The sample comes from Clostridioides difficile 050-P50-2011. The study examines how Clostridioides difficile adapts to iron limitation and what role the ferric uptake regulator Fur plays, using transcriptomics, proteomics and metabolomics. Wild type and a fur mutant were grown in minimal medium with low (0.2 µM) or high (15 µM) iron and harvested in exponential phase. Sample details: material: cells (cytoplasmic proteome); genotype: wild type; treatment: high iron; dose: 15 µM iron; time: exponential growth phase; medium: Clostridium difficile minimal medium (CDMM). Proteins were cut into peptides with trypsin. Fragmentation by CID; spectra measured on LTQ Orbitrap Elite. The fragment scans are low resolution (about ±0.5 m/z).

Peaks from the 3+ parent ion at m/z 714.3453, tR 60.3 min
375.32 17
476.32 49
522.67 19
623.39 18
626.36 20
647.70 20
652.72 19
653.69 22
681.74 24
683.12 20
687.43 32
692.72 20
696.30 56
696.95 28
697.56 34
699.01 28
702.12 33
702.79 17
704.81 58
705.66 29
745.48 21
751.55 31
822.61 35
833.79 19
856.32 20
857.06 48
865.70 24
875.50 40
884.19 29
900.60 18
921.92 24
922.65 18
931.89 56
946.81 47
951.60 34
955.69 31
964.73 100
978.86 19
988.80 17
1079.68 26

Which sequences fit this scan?
NVETSLTDTTQEAQFTIDK
Posterior probability: 99%

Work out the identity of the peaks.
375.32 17 y3+
476.32 49 y4+
522.67 19 unassigned
623.39 18 y5+
626.36 20 b6-H2O+
647.70 20 unassigned
652.72 19 unassigned
653.69 22 unassigned
681.74 24 unassigned
683.12 20 unassigned
687.43 32 unassigned
692.72 20 unassigned
696.30 56 b13++
696.95 28 unassigned
697.56 34 unassigned
699.01 28 y12++
702.12 33 unassigned
702.79 17 unassigned
704.81 58 unassigned
705.66 29 unassigned
745.48 21 b7+
751.55 31 y6+
822.61 35 y7+
833.79 19 b15++
856.32 20 unassigned
857.06 48 unassigned
865.70 24 unassigned
875.50 40 unassigned
884.19 29 b16++
900.60 18 unassigned
921.92 24 unassigned
922.65 18 unassigned
931.89 56 unassigned
946.81 47 unassigned
951.60 34 y8+
955.69 31 unassigned
964.73 100 y17++
978.86 19 unassigned
988.80 17 unassigned
1079.68 26 y9+